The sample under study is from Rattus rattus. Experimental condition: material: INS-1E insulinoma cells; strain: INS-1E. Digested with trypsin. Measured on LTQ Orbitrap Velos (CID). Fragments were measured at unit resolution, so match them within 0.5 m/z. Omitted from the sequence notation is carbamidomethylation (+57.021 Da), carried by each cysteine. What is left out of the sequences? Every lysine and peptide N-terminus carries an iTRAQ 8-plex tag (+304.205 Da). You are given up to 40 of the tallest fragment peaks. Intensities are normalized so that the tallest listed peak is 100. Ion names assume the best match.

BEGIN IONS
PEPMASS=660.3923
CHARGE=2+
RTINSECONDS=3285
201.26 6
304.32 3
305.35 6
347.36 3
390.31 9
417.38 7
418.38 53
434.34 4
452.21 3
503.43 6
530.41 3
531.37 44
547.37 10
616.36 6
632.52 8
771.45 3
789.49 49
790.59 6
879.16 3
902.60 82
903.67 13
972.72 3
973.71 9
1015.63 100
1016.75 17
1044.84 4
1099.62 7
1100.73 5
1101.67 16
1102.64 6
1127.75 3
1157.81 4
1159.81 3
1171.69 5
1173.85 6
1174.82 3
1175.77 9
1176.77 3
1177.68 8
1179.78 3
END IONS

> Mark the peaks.
347.36	y3
390.31	a1
418.38	b1 or y4
503.43	a2
531.37	y5
632.52	a3
789.49	y7
790.59	y7 iso1
902.60	y8
903.67	y8 iso1
973.71	b6
1044.84	b7
1127.75	b8-18

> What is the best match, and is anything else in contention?
LIEELAATR
P(correct): 90%

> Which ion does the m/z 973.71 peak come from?
The peak at m/z 973.71 is assigned to b6, which represents the first 6 residues (LIEELA), charge 1+.

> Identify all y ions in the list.
y3, y5, y7 and y8.

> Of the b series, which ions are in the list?
b6 and b7.

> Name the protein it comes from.
HECT and RLD domain containing E3 ubiquitin protein ligase family member 1 (Herc1, A0A0G2JTT6, Rattus norvegicus), residues 658 to 666.